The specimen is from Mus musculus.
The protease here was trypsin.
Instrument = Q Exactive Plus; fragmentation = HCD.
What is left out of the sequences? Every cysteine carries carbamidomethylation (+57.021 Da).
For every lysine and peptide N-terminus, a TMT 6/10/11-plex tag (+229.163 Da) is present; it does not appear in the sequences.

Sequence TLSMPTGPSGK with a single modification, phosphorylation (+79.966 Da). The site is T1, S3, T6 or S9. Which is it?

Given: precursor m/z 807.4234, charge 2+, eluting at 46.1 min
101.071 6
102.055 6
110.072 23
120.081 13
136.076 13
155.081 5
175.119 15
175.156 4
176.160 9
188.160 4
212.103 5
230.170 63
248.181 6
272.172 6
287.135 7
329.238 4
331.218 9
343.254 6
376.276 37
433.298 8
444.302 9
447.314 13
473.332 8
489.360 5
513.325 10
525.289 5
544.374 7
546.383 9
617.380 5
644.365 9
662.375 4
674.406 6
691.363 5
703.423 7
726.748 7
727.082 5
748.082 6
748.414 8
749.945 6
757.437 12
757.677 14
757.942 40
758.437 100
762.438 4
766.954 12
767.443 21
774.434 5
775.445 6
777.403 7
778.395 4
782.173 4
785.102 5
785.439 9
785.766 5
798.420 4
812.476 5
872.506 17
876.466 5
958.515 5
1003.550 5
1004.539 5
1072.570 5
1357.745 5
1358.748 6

It is S3, and not T1, that fits b1 at 331.218 and b2 at 444.302. It is S3, and not T6, that fits y6 at 775.445, y7 at 872.506 and y8 at 1003.550. Supporting ion data: y5 at 674.406, y6 at 775.445 and y7 at 872.506. Fit: S3, not S9. The site is S3, that is, TLS[+79.9663]MPTGPSGK.

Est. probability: 99%
Identified fragments: 376.276 -> y1 | 433.298 -> y2 | 617.380 -> y4 | 674.406 -> y5 | 775.445 -> y6 | 872.506 -> y7 | 1003.550 -> y8 | 331.218 -> b1 | 444.302 -> b2 | 757.437 -> y6-H2O | 1072.570 -> y9-H3PO4 | 513.325 -> b3-H3PO4 | 644.365 -> b4-H3PO4 | 758.437 -> prec-H3PO4++ | 798.420 -> prec-H2O++ | 230.170 -> whole tag